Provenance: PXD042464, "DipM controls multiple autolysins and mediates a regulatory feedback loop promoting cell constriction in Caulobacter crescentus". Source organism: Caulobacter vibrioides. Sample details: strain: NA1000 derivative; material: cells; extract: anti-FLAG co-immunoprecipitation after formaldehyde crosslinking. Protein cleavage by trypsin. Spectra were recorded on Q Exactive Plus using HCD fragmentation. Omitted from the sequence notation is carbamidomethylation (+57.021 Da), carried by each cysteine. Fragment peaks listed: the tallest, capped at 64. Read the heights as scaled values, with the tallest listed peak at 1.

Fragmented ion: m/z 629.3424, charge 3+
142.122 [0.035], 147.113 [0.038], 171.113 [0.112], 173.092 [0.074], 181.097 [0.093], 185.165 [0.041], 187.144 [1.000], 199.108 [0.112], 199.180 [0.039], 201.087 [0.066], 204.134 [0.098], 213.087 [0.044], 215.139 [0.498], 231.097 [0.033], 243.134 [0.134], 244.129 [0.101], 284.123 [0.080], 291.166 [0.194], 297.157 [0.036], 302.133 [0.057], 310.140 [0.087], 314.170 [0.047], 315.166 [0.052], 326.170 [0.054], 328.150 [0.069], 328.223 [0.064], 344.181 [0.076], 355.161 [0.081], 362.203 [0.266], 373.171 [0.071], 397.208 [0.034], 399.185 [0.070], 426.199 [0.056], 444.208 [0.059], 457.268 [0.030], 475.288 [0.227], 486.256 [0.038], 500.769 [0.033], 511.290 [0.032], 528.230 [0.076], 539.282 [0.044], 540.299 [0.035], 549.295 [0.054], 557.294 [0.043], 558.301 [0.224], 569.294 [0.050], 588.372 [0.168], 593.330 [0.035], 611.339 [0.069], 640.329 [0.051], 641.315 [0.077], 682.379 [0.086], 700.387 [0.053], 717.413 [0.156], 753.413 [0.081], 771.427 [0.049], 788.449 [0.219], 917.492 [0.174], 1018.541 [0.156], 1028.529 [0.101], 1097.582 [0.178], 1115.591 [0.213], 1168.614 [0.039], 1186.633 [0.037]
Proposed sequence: TIIETAAAPTEAEIIASGK - 99%
Formula: C82H140N20O30 | Calculated mass: 1885.0044 Da | Precursor error: +0.5 ppm | Share of listed intensity explained: 89% | Cleavages seen: 15 of 18 | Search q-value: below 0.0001 | From protein: Cell division protein DipM (dipM, A0A0H3C9Q9) | Residues: 461-479
Assignments:
| m/z | ion |
|---|---|
| 147.113 | y1 |
| 171.113 | internal-PT-CO |
| 173.092 | y4-NH3(2+) |
| 181.097 | internal-PT-H2O |
| 187.144 | a2 |
| 199.108 | internal-PT |
| 201.087 | internal-EA |
| 204.134 | y2 |
| 213.087 | internal-ET-H2O |
| 215.139 | b2 |
| 231.097 | internal-ET |
| 243.134 | internal-IE |
| 244.129 | internal-TAA |
| 284.123 | internal-ETA-H2O |
| 291.166 | y3 |
| 302.133 | internal-ETA |
| 310.140 | internal-PTE-H2O |
| 314.170 | internal-AEI |
| 315.166 | internal-TAAA |
| 326.170 | internal-IET-H2O |
| 328.150 | internal-PTE |
| 328.223 | b3 |
| 344.181 | internal-IET |
| 362.203 | y4 |
| 373.171 | internal-ETAA |
| 399.185 | internal-APTE |
| 457.268 | b4 |
| 475.288 | y5 |
| 500.769 | y10-H2O(2+) |
| 528.230 | internal-PTEAE |
| 540.299 | b5-H2O |
| 549.295 | y11-H2O(2+) |
| 558.301 | y11(2+) |
| 588.372 | y6 |
| 611.339 | b6-H2O |
| 641.315 | internal-PTEAEI |
| 682.379 | b7-H2O |
| 700.387 | b7 |
| 717.413 | y7 |
| 753.413 | b8-H2O |
| 771.427 | b8 |
| 788.449 | y8 |
| 917.492 | y9 |
| 1018.541 | y10 |
| 1097.582 | y11-H2O |
| 1115.591 | y11 |
| 1168.614 | y12-H2O |
| 1186.633 | y12 |